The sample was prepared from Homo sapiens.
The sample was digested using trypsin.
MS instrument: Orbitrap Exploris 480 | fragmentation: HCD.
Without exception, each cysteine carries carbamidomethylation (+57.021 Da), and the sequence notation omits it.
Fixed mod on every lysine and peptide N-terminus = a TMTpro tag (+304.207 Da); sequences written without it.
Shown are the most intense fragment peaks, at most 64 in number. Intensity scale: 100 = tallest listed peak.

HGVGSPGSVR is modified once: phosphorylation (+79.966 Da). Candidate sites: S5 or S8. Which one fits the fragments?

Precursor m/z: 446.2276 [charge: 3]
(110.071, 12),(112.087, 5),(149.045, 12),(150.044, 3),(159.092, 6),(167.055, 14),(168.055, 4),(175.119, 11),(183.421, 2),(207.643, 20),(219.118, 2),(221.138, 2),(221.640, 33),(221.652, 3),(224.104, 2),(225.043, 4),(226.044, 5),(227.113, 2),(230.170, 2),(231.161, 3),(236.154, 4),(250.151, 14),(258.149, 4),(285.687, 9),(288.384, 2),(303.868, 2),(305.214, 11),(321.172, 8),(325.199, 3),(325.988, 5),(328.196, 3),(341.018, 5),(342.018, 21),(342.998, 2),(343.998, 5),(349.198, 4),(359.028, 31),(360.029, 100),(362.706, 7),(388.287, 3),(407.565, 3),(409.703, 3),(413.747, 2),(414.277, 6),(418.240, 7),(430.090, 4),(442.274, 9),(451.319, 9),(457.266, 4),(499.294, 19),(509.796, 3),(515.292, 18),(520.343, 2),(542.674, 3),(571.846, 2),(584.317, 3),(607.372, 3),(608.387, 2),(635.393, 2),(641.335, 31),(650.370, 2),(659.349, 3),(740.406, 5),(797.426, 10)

Take y5++ at 258.149, y4 at 418.240 and y5 at 515.292: this evidence fits S5 and not S8. The modified site is S5, giving HGVGS[+79.9663]PGSVR.

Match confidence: almost certain
Labelled peaks: b1++ at 221.640 | y7-H3PO4 at 641.335 | b2 at 499.294 | y5 at 515.292 | b2++ at 250.151 | H immonium at 110.071 | cleaved tag at 305.214 | y1 at 175.119 | y9-H3PO4 at 797.426 | b1 at 442.274 | y7-H3PO4++ at 321.172 | b5-H3PO4++ at 362.706 | y4 at 418.240 | a1 at 414.277 | R-NH3 immonium at 112.087 | y8-H3PO4 at 740.406 | y5++ at 258.149 | y6-H3PO4 at 584.317 | b4++ at 328.196